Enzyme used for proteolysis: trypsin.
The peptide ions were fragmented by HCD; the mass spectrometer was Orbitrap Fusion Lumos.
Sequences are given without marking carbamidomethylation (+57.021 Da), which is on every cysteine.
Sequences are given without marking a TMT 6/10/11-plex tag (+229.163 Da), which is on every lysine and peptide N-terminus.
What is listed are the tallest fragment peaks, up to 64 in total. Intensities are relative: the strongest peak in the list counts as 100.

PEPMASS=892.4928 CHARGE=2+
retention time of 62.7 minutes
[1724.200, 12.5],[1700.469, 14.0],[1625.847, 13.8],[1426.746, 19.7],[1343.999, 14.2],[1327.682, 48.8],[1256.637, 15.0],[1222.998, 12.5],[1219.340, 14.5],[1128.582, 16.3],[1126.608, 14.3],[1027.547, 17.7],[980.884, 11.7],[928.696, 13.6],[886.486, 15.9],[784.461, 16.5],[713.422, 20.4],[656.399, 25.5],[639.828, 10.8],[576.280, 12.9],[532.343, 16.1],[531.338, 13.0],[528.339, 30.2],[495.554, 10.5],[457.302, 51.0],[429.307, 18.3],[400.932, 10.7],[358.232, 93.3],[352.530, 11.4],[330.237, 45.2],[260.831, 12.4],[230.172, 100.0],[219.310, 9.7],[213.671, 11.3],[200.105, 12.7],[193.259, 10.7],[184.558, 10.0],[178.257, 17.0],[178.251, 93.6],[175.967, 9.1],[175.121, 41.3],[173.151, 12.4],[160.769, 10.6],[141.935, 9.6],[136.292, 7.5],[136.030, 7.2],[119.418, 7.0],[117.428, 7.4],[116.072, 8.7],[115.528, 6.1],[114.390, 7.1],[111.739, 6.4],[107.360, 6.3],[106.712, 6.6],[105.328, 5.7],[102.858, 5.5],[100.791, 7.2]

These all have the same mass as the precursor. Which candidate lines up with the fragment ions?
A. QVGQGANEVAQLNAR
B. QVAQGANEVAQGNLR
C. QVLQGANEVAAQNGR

B, peptide QVAQGANEVAQGNLR. A count of matched b and y ions gives 5 for A, 14 for B and 5 for C.

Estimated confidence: 0.99
Ions assigned:
230.172 whole tag
358.232 b1
457.302 b2
1327.682 y13
330.237 a1
175.121 y1
528.339 b3
656.399 b4
713.422 b5
1426.746 y14
429.307 a2
1027.547 b8
784.461 b6
1128.582 y11
886.486 y8
1256.637 y12
1126.608 b9
200.105 int(AQ)